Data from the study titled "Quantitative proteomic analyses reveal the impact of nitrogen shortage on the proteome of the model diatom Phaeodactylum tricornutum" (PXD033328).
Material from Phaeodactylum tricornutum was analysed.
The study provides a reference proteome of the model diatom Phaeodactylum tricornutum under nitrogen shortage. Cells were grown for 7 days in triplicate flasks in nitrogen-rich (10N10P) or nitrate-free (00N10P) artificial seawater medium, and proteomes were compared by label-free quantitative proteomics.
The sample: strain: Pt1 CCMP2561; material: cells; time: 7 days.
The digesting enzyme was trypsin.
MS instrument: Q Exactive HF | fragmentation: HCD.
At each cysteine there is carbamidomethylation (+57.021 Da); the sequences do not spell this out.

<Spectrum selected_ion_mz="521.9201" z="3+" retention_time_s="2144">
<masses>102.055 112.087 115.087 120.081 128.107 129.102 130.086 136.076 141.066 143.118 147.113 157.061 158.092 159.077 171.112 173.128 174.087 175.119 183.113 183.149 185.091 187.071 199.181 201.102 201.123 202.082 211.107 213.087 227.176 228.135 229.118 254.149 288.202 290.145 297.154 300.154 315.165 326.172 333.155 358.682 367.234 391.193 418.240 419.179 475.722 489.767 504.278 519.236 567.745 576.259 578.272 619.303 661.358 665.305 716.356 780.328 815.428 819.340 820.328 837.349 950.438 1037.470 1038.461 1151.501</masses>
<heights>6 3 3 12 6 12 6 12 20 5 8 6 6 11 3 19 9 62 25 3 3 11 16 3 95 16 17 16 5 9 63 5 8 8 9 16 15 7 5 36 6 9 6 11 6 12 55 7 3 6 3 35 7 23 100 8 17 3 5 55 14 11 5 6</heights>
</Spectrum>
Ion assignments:
mz,ion
112.087,imm. R-NH3
158.092,y1-NH3
159.077,a2
175.119,y1
187.071,b2
290.145,y2
297.154,internal INS-H2O
300.154,b3
315.165,internal INS
333.155,y5^2
418.240,y3
419.179,y7^2
475.722,y8^2
519.236,y9^2
567.745,y10-NH3^2
576.259,y10^2
578.272,y4
665.305,y5
780.328,y6
819.340,y7-H2O
820.328,y7-NH3
837.349,y7
950.438,y8
1037.470,y9
1151.501,y10
Best match: ADLINSLGDSCKDR
Certainty: 99%
Runners-up: none in contention
Mass error: +1.7 ppm
Matched intensity: 31%
Bonds covered: 12 of 13
Species: Phaeodactylum tricornutum
Precursor neutral mass: 1562.738 Da
Residues the ladder does not order: A1-D2
Apparently also in the isolation window: EVVPDLTDR/2 at m/z 522.27, with b2 229.118, y3 391.193, y4 504.278, y5 619.303, y6 716.356, y7 815.428